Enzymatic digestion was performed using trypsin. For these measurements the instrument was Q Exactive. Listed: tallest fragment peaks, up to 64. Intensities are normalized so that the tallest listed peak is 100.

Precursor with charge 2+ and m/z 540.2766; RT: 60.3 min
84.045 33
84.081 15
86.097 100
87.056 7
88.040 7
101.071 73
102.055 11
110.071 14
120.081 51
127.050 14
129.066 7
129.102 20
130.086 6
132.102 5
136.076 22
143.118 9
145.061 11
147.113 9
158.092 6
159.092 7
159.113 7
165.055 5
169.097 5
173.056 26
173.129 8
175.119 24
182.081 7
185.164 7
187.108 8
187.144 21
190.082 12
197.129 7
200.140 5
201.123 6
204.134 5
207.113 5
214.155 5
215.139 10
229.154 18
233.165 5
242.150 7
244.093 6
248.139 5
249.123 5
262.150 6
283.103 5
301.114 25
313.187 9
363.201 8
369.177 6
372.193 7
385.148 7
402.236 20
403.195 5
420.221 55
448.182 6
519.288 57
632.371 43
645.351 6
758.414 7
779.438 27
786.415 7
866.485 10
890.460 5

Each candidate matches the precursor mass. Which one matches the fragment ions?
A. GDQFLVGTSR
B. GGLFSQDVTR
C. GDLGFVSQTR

Final answer: A, GDQFLVGTSR. Matched b and y ion counts: 10 for A, 1 for B and 2 for C.

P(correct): 99%
Peak identities: y1 at 175.119 | y2 at 262.150 | y3 at 363.201 | y4 at 420.221 | y5 at 519.288 | y6 at 632.371 | y7 at 779.438 | b2 at 173.056 | b3 at 301.114 | b4 at 448.182 | y1-NH3 at 158.092 | y4-NH3 at 403.195 | b3-H2O at 283.103 | a2 at 145.061 | DQ internal at 244.093 | Imm-Q-NH3 at 84.045 | Imm-L/I at 86.097 | Imm-D at 88.040 | Imm-Q at 101.071 | Imm-F at 120.081